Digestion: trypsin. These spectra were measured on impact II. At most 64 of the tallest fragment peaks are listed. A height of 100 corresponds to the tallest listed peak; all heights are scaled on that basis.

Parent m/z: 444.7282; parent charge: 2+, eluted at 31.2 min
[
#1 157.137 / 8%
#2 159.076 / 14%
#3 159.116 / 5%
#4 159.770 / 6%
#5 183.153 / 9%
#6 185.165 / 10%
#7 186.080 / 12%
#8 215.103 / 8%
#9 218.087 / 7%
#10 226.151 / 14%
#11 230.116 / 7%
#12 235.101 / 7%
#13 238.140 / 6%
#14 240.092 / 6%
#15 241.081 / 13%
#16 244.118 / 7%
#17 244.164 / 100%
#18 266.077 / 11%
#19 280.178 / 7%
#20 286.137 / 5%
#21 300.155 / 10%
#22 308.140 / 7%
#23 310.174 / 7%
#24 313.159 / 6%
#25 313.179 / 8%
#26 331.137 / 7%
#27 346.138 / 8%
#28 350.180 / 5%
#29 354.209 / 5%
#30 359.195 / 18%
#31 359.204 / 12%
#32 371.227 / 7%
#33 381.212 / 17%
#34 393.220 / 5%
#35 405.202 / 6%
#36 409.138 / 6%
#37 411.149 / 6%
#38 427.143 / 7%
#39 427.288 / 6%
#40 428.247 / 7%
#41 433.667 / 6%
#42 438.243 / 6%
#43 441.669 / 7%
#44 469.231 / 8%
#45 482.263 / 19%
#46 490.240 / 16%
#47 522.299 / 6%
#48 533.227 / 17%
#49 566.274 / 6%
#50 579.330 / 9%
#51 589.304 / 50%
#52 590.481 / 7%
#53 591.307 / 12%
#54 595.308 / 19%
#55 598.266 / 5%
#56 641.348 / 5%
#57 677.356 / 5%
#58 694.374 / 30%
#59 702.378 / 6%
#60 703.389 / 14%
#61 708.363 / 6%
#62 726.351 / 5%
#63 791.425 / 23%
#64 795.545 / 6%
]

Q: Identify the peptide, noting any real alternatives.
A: DAIVMDPK
Confidence: very high

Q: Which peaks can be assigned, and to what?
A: 159.076 = a2, 244.164 = y2, 300.155 = b3, 359.195 = y3, 381.212 = b4-18, 490.240 = y4, 589.304 = y5, 702.378 = y6

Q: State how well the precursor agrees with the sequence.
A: Error -0.5 ppm vs. calculated m/z 444.7284.